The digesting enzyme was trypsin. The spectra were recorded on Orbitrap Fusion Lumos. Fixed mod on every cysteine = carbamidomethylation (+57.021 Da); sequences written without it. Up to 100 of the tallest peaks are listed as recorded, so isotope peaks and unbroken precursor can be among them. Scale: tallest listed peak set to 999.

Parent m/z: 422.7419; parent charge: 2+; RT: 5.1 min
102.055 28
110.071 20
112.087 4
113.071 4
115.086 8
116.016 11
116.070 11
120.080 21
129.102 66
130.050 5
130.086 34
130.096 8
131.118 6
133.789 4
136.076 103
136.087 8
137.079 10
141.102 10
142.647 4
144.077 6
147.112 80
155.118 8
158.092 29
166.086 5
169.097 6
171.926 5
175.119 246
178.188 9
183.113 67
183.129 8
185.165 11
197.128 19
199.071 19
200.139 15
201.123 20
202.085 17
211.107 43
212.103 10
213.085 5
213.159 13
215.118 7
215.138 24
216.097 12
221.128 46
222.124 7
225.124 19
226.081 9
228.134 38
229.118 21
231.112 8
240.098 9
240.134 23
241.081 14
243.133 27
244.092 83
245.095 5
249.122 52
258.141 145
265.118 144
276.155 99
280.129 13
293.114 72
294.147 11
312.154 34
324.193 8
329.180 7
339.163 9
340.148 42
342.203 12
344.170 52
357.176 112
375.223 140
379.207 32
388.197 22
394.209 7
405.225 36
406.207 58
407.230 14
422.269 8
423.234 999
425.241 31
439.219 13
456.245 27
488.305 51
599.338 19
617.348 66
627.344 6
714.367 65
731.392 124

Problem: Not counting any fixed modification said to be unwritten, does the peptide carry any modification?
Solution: The answer is no.

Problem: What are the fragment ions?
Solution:
mz,ion
147.11,y1 +K
276.16,y2 +E
375.22,y3 +V
488.31,y4 +I
617.35,y5 +E
731.39,y6 +N
228.13,b2 +LN
357.18,b3 +E
129.10,y1-H2O
130.09,y1-NH3
258.14,y2-H2O
599.34,y5-H2O
714.37,y6-NH3
211.11,b2-NH3
339.16,b3-H2O
340.15,b3-NH3
200.14,a2
329.18,a3
324.19,int EIV-H2O
342.20,int EIV
456.25,int NEIV
102.06,immonium E

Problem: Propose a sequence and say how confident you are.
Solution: LNEIVEK 99%